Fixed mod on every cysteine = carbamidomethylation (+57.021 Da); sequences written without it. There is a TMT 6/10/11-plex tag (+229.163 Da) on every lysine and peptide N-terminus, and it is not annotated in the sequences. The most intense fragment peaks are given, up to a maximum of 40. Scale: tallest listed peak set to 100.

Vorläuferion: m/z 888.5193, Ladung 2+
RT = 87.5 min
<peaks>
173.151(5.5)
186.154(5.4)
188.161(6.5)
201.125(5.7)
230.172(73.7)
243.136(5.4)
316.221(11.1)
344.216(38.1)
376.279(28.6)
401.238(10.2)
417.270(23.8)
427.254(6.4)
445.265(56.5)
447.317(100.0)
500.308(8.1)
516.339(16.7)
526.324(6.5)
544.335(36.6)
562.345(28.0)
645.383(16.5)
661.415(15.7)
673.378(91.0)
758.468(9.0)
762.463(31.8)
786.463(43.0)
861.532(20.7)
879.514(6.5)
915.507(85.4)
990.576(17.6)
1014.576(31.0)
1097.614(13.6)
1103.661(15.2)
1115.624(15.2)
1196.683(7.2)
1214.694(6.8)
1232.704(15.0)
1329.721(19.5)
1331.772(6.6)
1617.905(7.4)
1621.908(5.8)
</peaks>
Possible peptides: {"NTVELEVTVDAK": 0.99}
Modifications: only the fixed ones
Monoisotopic mass: 1775.0082 Da
Precursor mass error: +8.9 ppm
Share of listed intensity explained: 95%
Backbone bonds with an ion: 11 of 11
Protein: Trigger factor 1 (tig1, Q24SJ8)
Protein positions: 11-22
Taxon: Desulfitobacterium hafniense
Observed mass: 1775.024 Da
Peak assignments: 201.125 internal TV, 230.172 intact tag, 243.136 internal EL, 316.221 a1, 344.216 b1, 376.279 y1, 417.270 a2, 427.254 b2-H2O, 445.265 b2, 447.317 y2, 516.339 a3, 526.324 b3-H2O, 544.335 b3, 562.345 y3, 645.383 a4, 661.415 y4, 673.378 b4, 758.468 a5, 762.463 y5, 786.463 b5, 861.532 y6, 879.514 precursor-H2O 2+, 915.507 b6, 990.576 y7, 1014.576 b7, 1097.614 b8-H2O, 1103.661 y8, 1115.624 b8, 1196.683 b9-H2O, 1214.694 b9, 1232.704 y9, 1329.721 b10, 1331.772 y10

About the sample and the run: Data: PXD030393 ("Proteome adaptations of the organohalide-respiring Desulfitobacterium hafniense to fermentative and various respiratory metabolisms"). Taxonomy: Desulfitobacterium hafniense DCB-2. Sample conditions: strain: DCB-2; material: cells; extract: OFF-Gel peptide fraction; fraction: 01. Protein digestion was performed with trypsin. Which instrument and fragmentation? Orbitrap Fusion Lumos and HCD.